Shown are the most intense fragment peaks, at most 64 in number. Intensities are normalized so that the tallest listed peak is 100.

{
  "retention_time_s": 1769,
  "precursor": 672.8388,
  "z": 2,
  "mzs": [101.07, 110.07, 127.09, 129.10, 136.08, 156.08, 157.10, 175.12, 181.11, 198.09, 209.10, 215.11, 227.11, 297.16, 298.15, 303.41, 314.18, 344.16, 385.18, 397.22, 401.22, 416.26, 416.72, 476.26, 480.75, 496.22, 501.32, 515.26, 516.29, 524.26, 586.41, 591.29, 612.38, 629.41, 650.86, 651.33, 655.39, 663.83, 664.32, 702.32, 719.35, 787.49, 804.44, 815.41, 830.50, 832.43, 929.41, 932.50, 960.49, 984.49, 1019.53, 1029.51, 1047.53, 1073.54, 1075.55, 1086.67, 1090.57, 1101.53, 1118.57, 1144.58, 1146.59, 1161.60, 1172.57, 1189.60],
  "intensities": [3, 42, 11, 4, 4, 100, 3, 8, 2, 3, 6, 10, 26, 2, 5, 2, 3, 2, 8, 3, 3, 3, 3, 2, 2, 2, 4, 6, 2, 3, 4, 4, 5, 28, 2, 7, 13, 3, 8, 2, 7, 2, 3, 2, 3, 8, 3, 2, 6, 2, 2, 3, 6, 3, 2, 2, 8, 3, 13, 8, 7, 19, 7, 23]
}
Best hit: (carb)-LYRDQLQSAAH
Match probability: 85%
Not ruled out: none in contention
Monoisotopic mass: 1343.6582 Da
Mass error: +3.6 ppm
Share of listed intensity explained: 70%
Bonds covered: 9 of 10
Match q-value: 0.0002
Organism: Candidatus Nitrospira
Measured neutral mass: 1343.663 Da
Interpreted peaks: y1 (156.08), y2 (227.11), y3 (298.15), y4 (385.18), b1 (157.10), b3 (476.26), b4 (591.29), b5 (719.35), b6 (832.43), b6^2 (416.72), b7 (960.49), b7^2 (480.75), b8 (1047.53), b8^2 (524.26), b9 (1118.57), b10 (1189.60), y2-18 (209.10), y5-17 (496.22), b5-17 (702.32), b6-17 (815.41), b8-18 (1029.51), b8-18^2 (515.26), b9-17 (1101.53), b10-17 (1172.57), a1 (129.10), a6 (804.44), a7 (932.50), a8 (1019.53), a9 (1090.57), a10 (1161.60), precursor-18^2 (663.83), precursor-17^2 (664.32), imm. Q (101.07), imm. H (110.07), imm. Y (136.08)

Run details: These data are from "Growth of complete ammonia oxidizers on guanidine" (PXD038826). Sample from Candidatus Nitrospira inopinata. Enzyme used for proteolysis: trypsin. Precursors were fragmented using HCD; instrument: Q Exactive HF.